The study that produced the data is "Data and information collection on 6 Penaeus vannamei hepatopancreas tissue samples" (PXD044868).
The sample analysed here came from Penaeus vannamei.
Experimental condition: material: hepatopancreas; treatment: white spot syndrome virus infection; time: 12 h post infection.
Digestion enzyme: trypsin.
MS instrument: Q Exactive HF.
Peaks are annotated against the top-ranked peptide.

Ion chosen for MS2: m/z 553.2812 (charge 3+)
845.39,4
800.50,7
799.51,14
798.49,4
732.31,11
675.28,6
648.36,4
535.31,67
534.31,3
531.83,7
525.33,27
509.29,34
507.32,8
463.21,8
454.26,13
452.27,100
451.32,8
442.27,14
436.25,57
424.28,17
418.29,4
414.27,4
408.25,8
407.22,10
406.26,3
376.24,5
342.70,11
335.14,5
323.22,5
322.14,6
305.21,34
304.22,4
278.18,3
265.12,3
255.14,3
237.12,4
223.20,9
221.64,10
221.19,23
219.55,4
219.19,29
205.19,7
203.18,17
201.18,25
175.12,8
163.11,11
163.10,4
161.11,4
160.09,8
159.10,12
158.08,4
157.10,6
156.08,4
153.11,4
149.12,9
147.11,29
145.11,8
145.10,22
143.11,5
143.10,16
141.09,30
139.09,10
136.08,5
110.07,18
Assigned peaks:
110.07 imm. H
175.12 y1
221.64 b1^2
278.18 b2^2
335.14 y2
342.70 b3^2
407.22 b4^2
414.27 a1
442.27 b1
463.21 y3
675.28 y5
732.31 y6
845.39 y7
Top hit: (itraq8)-HLEELGPDQC(cam)R
Assignment confidence: highly likely
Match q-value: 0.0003
Source protein: Cofilin/actin-depolymerizing factor (C7M84_014722, A0A3R7Q305)
Taxon: Penaeus vannamei
Neutral mass: 1656.822 Da